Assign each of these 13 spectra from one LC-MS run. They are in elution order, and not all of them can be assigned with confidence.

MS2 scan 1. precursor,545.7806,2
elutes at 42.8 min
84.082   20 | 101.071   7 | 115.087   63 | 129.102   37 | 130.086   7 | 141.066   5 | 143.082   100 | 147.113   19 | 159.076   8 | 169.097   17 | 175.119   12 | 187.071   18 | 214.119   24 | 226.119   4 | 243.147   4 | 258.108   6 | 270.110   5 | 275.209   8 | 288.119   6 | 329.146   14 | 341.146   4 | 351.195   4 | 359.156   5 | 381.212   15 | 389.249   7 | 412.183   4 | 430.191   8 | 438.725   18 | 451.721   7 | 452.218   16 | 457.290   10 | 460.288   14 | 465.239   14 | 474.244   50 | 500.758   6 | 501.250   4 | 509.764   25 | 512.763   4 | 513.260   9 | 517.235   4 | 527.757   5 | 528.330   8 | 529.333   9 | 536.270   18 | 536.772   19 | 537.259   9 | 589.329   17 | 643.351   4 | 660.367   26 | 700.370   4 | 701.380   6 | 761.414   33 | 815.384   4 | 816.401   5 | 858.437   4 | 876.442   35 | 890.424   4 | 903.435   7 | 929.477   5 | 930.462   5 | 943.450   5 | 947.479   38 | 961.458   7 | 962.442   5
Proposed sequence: AAADTAEANKK via the M+1 peak (0.99)
Explained intensity: 80% | Bond coverage: 10 of 10
Annotated peaks: 143.082 [b2], 115.087 [a2], 474.244 [y9(2+)], 947.479 [y9], 129.102 [y1-H2O], 876.442 [y8], 761.414 [y7], 660.367 [y6], 509.764 [y10(2+)], 214.119 [b3], 84.082 [K-NH3 immonium], 147.113 [y1], 536.772 [precursor-NH3(2+)], 536.270 [precursor-H2O(2+)], 187.071 [internal-AD], 438.725 [y8(2+)], 589.329 [y5], 381.212 [y7(2+)], 465.239 [y9-H2O(2+)], 460.288 [y4], 329.146 [b4], 159.076 [internal-AD-CO], 430.191 [b5], 275.209 [y2], 130.086 [y1-NH3], 389.249 [y3], 288.119 [internal-ADT], 258.108 [internal-AAD], 500.758 [y10-H2O(2+)], 943.450 [b10], 929.477 [y9-H2O], 930.462 [y9-NH3], 359.156 [internal-AADT], 270.110 [internal-ADT-H2O], 412.183 [b5-H2O], 858.437 [y8-H2O], 501.250 [y10-NH3(2+)], 243.147 [internal-NK]

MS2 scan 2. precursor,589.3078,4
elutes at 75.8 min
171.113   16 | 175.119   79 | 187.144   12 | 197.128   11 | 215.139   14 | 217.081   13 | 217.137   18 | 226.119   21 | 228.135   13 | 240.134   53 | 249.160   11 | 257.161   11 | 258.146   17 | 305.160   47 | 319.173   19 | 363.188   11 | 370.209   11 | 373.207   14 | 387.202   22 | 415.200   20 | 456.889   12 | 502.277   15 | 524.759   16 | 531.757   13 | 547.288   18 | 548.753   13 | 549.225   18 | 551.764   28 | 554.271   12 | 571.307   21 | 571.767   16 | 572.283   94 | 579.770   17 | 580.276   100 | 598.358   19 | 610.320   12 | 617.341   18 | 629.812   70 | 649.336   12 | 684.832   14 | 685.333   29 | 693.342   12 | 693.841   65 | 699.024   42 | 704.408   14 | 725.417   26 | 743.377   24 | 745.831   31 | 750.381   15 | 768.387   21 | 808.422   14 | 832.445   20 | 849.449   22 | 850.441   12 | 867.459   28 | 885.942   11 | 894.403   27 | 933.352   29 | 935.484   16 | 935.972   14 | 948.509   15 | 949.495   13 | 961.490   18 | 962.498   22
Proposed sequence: EKPQVGEVVQVGPGKRN(deam)DDGSR via the M+2 peak (0.80); none of these (0.20)
Annotated peaks: 580.276 [y11(2+)], 175.119 [y1], 629.812 [y12(2+)], 693.841 [y13(2+)], 240.134 [b2-H2O], 699.024 [y20(3+)], 685.333 [y13-NH3(2+)], 867.459 [b8], 551.764 [y10(2+)], 743.377 [y14(2+)], 849.449 [b8-H2O], 768.387 [b7], 226.119 [internal-PQ], 319.173 [y3], 549.225 [y5], 258.146 [b2], 571.767 [y11-NH3(2+)], 935.484 [y18(2+)], 948.509 [b9-H2O], 750.381 [b7-H2O], 684.832 [y13-H2O(2+)], 949.495 [b9-NH3], 228.135 [internal-QV], 610.320 [internal-PQVGEV], 885.942 [y17(2+)]

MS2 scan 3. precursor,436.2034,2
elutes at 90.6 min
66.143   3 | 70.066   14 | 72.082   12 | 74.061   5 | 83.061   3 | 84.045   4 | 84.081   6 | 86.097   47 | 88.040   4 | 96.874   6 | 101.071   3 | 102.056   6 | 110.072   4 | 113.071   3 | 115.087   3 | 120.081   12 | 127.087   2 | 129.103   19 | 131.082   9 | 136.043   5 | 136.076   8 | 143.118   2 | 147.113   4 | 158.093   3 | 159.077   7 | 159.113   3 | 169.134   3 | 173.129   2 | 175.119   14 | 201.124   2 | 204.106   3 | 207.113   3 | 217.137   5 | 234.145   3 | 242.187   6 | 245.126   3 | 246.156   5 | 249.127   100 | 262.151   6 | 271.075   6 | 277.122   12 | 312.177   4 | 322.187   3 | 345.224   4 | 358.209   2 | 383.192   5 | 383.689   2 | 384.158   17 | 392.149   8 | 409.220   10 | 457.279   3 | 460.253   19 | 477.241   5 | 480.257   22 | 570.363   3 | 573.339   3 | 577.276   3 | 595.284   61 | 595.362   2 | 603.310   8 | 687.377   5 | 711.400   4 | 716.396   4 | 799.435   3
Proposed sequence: M(diox)LDAFSR (0.85); none of these (0.15)
Precursor error: +1.9 ppm | Explained intensity: 54% | Bond coverage: 5 of 6
Annotated peaks: 249.127 [a2], 595.284 [y5], 86.097 [L/I immonium], 480.257 [y4], 175.119 [y1], 120.081 [F immonium], 277.122 [b2], 409.220 [y3], 392.149 [b3], 262.151 [y2], 136.043 [a1], 88.040 [D immonium], 577.276 [y5-H2O], 158.093 [y1-NH3], 245.126 [y2-NH3]

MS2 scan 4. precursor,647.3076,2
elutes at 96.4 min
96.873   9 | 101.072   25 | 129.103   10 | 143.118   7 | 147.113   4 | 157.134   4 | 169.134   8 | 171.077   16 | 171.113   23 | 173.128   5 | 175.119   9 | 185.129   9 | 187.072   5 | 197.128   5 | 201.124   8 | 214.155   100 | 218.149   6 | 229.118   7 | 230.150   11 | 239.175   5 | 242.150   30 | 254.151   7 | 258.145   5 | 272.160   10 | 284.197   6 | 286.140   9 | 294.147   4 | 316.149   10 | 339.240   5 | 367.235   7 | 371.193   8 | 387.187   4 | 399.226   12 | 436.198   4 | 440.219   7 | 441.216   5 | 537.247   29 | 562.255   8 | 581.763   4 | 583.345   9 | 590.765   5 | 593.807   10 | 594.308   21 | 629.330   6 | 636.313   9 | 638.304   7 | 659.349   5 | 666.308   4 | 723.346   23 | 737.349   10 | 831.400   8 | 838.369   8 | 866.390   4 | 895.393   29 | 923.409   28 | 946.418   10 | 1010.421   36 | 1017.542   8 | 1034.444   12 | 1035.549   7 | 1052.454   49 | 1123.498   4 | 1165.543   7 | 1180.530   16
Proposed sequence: IGLDGDSVTM(ox)NR (0.99)
Precursor error: -1.9 ppm | Explained intensity: 35% | Bond coverage: 10 of 11 | Peptide ends: one end was not made by the enzyme
Annotated peaks: 1010.421 [y9], 537.247 [y4], 895.393 [y8], 171.113 [b2], 723.346 [y6], 1180.530 [y11], 399.226 [b4], 946.418 [y9-CH4SO], 175.119 [y1], 636.313 [y5], 286.140 [internal-GLD], 831.400 [y8-CH4SO], 838.369 [y7], 562.255 [y10(2+)], 638.304 [precursor-H2O(2+)], 143.118 [a2], 284.197 [b3], 590.765 [y11(2+)], 659.349 [y6-CH4SO], 436.198 [y3], 1123.498 [y10], 581.763 [y11-H2O(2+)]

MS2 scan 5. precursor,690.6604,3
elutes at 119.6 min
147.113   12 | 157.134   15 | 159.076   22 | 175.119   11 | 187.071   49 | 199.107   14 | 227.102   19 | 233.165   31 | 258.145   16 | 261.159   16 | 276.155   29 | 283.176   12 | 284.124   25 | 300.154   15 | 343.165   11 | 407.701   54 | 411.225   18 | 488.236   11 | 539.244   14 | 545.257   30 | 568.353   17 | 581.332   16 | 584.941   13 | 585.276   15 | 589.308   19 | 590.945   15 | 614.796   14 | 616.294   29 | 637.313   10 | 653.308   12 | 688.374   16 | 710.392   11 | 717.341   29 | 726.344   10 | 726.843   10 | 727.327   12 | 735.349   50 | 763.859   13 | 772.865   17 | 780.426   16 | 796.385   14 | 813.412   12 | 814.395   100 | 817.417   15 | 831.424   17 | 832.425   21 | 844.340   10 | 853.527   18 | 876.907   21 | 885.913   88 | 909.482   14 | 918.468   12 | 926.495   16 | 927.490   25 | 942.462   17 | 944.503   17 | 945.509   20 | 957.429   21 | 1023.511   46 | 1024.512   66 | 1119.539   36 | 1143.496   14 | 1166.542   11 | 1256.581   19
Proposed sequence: GELPEGW(ox)DKDLPTAGPDEK (0.70); none of these (0.30)
Annotated peaks: 814.395 [y8], 885.913 [y16(2+)], 407.701 [y8(2+)], 735.349 [y13-H2O(2+)], 187.071 [b2], 545.257 [y5], 616.294 [y6], 717.341 [y7], 276.155 [y2], 284.124 [internal-PEG], 159.076 [a2], 876.907 [y16-H2O(2+)], 1256.581 [b11], 227.102 [internal-PE], 772.865 [y14(2+)], 942.462 [y17(2+)], 258.145 [y2-H2O], 590.945 [y16(3+)], 300.154 [b3], 796.385 [y8-H2O], 539.244 [internal-PTAGPD], 199.107 [internal-PT], 1143.496 [b10], 763.859 [y14-H2O(2+)], 147.113 [y1], 488.236 [y4]

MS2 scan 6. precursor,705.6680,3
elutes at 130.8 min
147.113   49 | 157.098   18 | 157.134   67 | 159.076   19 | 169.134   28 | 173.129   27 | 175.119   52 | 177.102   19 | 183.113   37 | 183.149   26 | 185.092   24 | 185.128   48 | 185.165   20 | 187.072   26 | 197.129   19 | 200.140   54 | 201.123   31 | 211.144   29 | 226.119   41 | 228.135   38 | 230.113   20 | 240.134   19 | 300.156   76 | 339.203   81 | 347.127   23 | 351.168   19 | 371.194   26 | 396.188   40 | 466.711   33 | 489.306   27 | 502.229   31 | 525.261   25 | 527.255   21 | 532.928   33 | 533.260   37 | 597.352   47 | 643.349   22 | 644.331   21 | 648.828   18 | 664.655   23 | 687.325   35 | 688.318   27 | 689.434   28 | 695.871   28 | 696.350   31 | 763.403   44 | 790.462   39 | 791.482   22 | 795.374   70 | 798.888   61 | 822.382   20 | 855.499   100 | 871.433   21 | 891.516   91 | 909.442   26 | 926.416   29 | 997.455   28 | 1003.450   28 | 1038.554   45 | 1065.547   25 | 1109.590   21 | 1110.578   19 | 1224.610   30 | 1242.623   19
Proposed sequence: RM(ox)DEAIEAALAMPEHEQR via the M+2 peak (0.65); none of these (0.35)
Annotated peaks: 795.374 [y6], 175.119 [y1], 466.711 [b8(2+)], 502.229 [b9(2+)], 926.416 [y7], 997.455 [y8], 1003.450 [b9]

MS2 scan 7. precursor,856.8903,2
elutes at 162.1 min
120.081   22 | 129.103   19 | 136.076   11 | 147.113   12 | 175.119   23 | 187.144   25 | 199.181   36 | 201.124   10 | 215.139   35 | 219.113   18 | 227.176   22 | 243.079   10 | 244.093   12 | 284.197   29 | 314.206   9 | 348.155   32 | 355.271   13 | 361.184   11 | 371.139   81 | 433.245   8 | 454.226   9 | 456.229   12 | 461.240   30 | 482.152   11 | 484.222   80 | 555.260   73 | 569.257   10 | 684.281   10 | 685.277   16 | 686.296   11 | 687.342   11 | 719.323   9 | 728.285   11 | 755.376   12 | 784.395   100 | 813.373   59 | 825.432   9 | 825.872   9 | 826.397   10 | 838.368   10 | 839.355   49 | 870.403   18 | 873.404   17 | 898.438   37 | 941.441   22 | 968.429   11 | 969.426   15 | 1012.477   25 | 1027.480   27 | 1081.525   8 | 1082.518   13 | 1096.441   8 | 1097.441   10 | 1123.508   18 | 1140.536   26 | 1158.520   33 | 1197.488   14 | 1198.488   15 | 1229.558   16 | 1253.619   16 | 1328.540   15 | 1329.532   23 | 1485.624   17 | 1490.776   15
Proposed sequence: C(pyrocam)VQLAMENPPTQGER (0.75); none of these (0.25)
Annotated peaks: 784.395 [y7], 371.139 [b3], 484.222 [b4], 555.260 [b5], 898.438 [y8], 1158.520 [y10], 1027.480 [y9], 175.119 [y1], 1229.558 [y11], 456.229 [a4], 687.342 [y6], 686.296 [b6], 361.184 [y3], 243.079 [b2]

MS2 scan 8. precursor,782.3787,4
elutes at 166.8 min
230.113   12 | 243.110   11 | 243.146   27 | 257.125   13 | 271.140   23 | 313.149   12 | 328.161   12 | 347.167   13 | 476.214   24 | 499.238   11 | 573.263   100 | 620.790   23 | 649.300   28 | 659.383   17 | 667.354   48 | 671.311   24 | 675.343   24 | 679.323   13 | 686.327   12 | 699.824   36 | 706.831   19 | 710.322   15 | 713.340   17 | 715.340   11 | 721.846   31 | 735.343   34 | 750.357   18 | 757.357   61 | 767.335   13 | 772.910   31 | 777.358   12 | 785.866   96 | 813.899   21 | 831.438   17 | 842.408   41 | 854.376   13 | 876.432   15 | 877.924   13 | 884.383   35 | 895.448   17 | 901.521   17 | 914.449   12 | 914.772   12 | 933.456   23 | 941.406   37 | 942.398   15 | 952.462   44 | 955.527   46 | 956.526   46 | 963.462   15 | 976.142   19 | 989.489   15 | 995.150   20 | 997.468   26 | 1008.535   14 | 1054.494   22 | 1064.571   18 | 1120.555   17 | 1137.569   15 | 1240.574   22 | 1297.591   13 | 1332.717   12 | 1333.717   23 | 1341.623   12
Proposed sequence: unidentified

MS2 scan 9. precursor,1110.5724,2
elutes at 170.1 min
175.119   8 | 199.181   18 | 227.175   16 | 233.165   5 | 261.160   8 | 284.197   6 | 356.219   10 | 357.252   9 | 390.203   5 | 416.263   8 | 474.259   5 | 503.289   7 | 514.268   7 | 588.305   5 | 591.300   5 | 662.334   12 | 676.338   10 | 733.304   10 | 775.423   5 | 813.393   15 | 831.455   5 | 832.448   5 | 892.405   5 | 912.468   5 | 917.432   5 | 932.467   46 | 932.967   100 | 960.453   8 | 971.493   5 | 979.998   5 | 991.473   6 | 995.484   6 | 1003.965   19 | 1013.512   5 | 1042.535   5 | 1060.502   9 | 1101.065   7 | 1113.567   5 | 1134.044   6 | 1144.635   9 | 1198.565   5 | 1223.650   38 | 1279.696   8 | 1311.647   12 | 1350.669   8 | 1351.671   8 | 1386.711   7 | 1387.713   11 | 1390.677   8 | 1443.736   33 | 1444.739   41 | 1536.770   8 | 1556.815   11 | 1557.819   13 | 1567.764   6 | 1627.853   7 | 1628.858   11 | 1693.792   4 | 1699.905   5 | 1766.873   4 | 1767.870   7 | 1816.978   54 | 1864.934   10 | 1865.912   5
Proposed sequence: FLMQAAIGYPLTVHGTGGQTR via the M+2 peak (0.90)
Explained intensity: 34% | Bond coverage: 11 of 20
Annotated peaks: 1444.739 [y14 M+1], 1223.650 [y12], 1443.736 [y14], 813.393 [y8], 1557.819 [y15 M+1], 662.334 [b6], 1628.858 [y16 M+1], 1387.713 [y13 M+1], 1556.815 [y15], 676.338 [y7], 175.119 [y1], 261.160 [b2], 1386.711 [y13], 1627.853 [y16], 1101.065 [precursor-NH3(2+)], 591.300 [b5], 912.468 [y9], 233.165 [a2], 832.448 [b8], 775.423 [b7], 1013.512 [y10]

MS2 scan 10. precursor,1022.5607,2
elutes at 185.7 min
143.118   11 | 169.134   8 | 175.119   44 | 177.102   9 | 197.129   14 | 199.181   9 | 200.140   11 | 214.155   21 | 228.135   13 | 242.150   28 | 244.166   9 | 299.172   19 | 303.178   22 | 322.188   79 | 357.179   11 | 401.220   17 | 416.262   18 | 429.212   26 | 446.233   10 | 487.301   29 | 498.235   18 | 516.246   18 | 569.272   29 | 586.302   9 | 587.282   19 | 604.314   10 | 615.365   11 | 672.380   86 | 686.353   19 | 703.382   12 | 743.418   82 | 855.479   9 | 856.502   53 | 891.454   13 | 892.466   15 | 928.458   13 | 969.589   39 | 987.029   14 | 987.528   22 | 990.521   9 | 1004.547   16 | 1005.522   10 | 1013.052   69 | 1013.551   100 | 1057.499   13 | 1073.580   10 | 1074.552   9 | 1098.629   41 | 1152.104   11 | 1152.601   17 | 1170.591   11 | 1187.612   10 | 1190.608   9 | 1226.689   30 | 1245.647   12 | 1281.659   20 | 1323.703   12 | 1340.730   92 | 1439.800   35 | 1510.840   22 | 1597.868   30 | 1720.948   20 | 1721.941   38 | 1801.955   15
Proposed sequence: QLGFSAVNQELLAGQALQR via the M+1 peak (0.99)
Explained intensity: 68% | Bond coverage: 17 of 18
Annotated peaks: 1013.551 [precursor-NH3(2+)], 1340.730 [y12], 672.380 [y6], 743.418 [y7], 1013.052 [precursor-H2O(2+)], 856.502 [y8], 175.119 [y1], 1098.629 [y10], 969.589 [y9], 1439.800 [y13], 1226.689 [y11], 1597.868 [y15], 487.301 [y4], 242.150 [b2], 429.212 [b4-NH3], 303.178 [y2], 1510.840 [y14], 214.155 [a2], 587.282 [b6-NH3], 686.353 [b7-NH3], 299.172 [b3], 416.262 [y3], 516.246 [b5-NH3], 1801.955 [y17], 928.458 [b9-NH3], 1057.499 [b10-NH3], 1323.703 [y12-NH3], 703.382 [b7], 1170.591 [b11-NH3], 615.365 [y5], 1187.612 [b11], 604.314 [b6], 586.302 [b6-H2O]

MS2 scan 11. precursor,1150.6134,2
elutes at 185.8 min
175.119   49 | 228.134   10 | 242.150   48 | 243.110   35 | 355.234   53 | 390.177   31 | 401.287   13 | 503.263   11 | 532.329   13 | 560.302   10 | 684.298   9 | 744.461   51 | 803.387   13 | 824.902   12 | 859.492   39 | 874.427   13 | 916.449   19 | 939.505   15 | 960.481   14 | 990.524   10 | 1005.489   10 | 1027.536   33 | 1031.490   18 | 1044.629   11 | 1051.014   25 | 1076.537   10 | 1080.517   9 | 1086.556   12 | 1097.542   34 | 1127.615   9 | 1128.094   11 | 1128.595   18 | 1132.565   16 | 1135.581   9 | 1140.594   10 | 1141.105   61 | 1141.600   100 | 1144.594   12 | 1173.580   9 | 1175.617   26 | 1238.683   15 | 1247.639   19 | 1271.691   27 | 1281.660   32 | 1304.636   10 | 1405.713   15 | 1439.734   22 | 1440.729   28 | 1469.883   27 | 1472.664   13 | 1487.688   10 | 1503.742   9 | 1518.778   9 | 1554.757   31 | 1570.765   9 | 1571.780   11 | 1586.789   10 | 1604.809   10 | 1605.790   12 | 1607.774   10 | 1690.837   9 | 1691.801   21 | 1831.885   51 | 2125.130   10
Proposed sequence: RFQPVNVGEPSIDDTIEILR via the M+2 peak (0.90)
Explained intensity: 35% | Bond coverage: 5 of 19
Annotated peaks: 1141.600 [precursor-NH3(2+) M+1], 1141.105 [precursor-NH3(2+)], 744.461 [y6], 175.119 [y1], 859.492 [y7], 1027.536 [b9], 1554.757 [b14], 1440.729 [y13-NH3], 1271.691 [y11], 1439.734 [b13], 401.287 [y3], 1140.594 [precursor-H2O(2+)]

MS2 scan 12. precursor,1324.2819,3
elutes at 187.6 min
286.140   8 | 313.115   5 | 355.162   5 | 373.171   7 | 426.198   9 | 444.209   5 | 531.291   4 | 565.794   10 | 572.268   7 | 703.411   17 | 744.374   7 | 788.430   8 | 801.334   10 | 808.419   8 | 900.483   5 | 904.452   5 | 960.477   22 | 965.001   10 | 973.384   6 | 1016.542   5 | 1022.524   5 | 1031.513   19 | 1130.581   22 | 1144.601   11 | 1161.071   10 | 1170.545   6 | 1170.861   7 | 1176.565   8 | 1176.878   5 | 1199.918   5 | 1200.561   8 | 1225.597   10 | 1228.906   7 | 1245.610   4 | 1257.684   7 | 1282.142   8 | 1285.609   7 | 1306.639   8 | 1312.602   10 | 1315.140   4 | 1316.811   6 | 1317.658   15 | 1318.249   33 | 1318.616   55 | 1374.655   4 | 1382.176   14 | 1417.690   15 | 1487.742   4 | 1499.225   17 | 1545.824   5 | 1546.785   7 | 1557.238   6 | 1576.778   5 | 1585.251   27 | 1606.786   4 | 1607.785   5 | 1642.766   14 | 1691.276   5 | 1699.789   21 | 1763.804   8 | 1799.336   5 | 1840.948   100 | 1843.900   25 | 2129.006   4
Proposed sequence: DGLSAQNDGDYAEALENYDEALKLEDNPTDRGETLK via the M+1 peak (0.99)
Explained intensity: 46% | Bond coverage: 24 of 35
Annotated peaks: 1585.251 [y28(2+)], 1130.581 [y10], 1699.789 [y30(2+)], 1499.225 [y26(2+)], 703.411 [y6], 1317.658 [y23(2+)], 1417.690 [y25(2+)], 1382.176 [y24(2+)], 1642.766 [y29(2+)], 965.001 [y17(2+)], 1225.597 [y21(2+)], 801.334 [b8], 1161.071 [y20(2+)], 565.794 [y10(2+)], 426.198 [b5-H2O], 286.140 [b3], 808.419 [y14(2+)], 1763.804 [y31(2+)], 1282.142 [y22(2+)], 1228.906 [y33(3+)], 373.171 [b4], 572.268 [b6], 744.374 [y13(2+)], 1285.609 [y35(3+)], 973.384 [b10], 1799.336 [y32(2+)], 444.209 [b5], 355.162 [b4-H2O], 1022.524 [y18(2+)], 1691.276 [y30-NH3(2+)], 900.483 [y16(2+)], 1016.542 [y9], 1487.742 [y13], 1245.610 [y11], 1374.655 [y12]

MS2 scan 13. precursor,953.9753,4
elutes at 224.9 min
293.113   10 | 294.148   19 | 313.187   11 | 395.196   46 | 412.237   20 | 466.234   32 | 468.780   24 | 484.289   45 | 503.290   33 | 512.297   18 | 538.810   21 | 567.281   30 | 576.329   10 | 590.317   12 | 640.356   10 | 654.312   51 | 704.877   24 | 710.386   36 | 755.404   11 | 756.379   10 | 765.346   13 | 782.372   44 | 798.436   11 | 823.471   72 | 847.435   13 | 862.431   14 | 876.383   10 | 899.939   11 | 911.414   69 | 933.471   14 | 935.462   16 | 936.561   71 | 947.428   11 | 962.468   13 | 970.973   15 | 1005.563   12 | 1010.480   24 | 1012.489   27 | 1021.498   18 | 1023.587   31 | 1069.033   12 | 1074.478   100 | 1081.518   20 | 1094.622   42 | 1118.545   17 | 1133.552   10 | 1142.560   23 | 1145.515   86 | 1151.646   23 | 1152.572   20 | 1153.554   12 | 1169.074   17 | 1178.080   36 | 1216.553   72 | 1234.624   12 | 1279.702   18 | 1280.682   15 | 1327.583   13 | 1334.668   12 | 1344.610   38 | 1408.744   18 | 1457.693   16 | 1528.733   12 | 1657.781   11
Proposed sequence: VRLDPELLSAGQETC(cam)EAATLEALQAAYEQSTATM(ox)K via the M+1 peak (0.90)
Explained intensity: 90% | Bond coverage: 28 of 34
Annotated peaks: 1074.478 [y9], 1145.515 [y10], 823.471 [b7], 1216.553 [y11], 936.561 [b8], 911.414 [y8], 654.312 [y6], 395.196 [y3], 484.289 [b4], 782.372 [y7], 1094.622 [b10], 1344.610 [y12], 710.386 [b6], 1178.080 [b22(2+)], 503.290 [b9-H2O(2+)], 466.234 [y4], 1023.587 [b9], 567.281 [y5], 1012.489 [b19-H2O(2+)], 468.780 [b8(2+)], 1010.480 [y9-CH4SO], 704.877 [b13(2+)], 1142.560 [b21(2+)], 1151.646 [b11], 538.810 [b10-H2O(2+)], 412.237 [b7(2+)], 1081.518 [y10-CH4SO], 294.148 [y2], 512.297 [b9(2+)], 1279.702 [b12], 1021.498 [b19(2+)], 1408.744 [b13], 1169.074 [b22-H2O(2+)], 935.462 [b17(2+)], 1457.693 [y13], 970.973 [b18(2+)], 1327.583 [y12-NH3], 765.346 [y7-NH3], 962.468 [b18-NH3(2+)], 1069.033 [b20-H2O(2+)], 1234.624 [b23(2+)], 1528.733 [y14], 590.317 [y6-CH4SO], 755.404 [b14(2+)], 313.187 [internal-ALQ], 899.939 [b16(2+)], 1657.781 [y15], 640.356 [b12(2+)], 1133.552 [b21-H2O(2+)], 293.113 [internal-YE], 576.329 [b11(2+)]

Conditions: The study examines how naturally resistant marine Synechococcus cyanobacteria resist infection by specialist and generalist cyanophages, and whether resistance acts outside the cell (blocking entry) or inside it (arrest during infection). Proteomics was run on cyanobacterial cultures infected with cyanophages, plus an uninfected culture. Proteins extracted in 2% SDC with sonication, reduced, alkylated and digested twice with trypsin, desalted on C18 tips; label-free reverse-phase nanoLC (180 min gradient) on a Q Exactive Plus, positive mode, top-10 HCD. Recorded for this sample: organism: Synechococcus; treatment: cyanophage infection. For digestion, trypsin was used. MS2 fragmentation method: HCD.